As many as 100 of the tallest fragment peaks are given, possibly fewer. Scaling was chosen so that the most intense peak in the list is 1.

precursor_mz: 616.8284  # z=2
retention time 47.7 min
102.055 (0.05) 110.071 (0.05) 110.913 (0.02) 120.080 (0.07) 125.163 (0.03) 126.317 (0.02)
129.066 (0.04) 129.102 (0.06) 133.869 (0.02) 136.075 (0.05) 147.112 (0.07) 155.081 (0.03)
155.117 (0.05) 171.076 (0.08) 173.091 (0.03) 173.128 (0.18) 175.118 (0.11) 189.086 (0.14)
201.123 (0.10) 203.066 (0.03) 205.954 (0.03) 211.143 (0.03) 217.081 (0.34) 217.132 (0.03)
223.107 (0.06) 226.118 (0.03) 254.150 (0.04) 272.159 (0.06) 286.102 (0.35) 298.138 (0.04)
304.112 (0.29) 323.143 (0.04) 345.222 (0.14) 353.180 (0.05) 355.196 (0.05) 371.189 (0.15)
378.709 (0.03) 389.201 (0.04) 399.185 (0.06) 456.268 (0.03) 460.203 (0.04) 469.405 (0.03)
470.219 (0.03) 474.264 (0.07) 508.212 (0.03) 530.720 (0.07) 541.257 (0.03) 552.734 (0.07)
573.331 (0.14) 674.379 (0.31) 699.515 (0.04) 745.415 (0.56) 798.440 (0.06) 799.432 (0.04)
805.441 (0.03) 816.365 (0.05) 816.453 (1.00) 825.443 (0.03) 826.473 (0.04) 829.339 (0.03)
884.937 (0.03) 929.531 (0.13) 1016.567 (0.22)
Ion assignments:
y1	175.118
y3	345.222
y4	474.264
y5	573.331
y6	674.379
y7	745.415
y8	816.453
y9	929.531
y10	1016.567
b2	217.081
b3	304.112
y8-18	798.440
y8-17	799.432
y9-18(2+)	456.268
b3-18	286.102
b4-18	399.185
b5-18	470.219
b6-18	541.257
a2	189.086
internal AT-18	155.081
internal AT	173.091
internal SI-28	173.128
internal SI	201.123
internal DS	203.066
internal SIA-18	254.150
internal SIA	272.159
imm E	102.055
ID: TDSIAATVEGLR, probability 0.99
Chemical formula: C51H89N15O20
Error: +1.1 ppm
Intensity explained: 74%
Cleavages seen: 9 of 11
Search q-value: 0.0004
From protein: Lysosome-associated membrane glycoprotein 5 (LOC116291686, A0A6P8HQ03)
Position in protein: 348-359

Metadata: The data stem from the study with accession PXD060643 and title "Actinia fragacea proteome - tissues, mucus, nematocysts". Sample: Actinia fragacea. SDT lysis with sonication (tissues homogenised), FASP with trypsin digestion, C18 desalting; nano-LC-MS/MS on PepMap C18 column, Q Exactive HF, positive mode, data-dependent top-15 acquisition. The sample: extract: SDT buffer protein extract, trypsin digest. Enzymatic digestion was performed using trypsin. The peptides were measured on Q Exactive HF.